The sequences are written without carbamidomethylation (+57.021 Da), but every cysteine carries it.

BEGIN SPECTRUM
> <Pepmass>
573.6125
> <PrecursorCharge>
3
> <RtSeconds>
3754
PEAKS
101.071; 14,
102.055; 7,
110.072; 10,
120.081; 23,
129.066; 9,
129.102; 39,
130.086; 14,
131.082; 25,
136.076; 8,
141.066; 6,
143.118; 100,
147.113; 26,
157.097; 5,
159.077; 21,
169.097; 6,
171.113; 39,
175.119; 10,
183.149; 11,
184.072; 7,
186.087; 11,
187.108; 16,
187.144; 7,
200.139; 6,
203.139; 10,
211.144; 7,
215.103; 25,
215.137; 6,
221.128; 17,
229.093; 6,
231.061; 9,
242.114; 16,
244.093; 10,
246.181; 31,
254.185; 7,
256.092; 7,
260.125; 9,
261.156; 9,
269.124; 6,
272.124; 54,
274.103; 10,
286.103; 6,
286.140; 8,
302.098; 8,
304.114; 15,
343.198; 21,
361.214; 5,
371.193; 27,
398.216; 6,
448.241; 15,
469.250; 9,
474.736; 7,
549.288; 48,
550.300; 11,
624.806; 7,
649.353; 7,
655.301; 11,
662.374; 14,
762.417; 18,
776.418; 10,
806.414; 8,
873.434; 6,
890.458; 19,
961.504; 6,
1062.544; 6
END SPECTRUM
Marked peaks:
101.071  immonium Q
129.102  y1-H2O
130.086  y1-NH3
143.118  a2
147.113  y1
171.113  b2
244.093  int(N(deam)AG)
246.181  y2
286.103  int(TSD-H2O)
286.140  b3
302.098  int(DN(deam)A)
304.114  int(TSD)
343.198  y3-H2O
448.241  y4
549.288  y5
662.374  y6
776.418  y7
873.434  y8-NH3
890.458  y8
961.504  y9
1062.544  y10
Suggested sequence: AVDN(deam)AGQTANNITSDVK, 45%; else AVDNAGQ(deam)TANNITSDVK, 45%; else AVDNAGQTANNITSDVK via the M+1 peak, 5%
Taxon: Chlorella vulgaris

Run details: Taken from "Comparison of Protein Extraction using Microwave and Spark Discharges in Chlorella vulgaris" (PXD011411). Sampled organism(s): Chlorella vulgaris. Enzyme: trypsin. For these measurements the instrument was Q Exactive and fragmentation was done by HCD.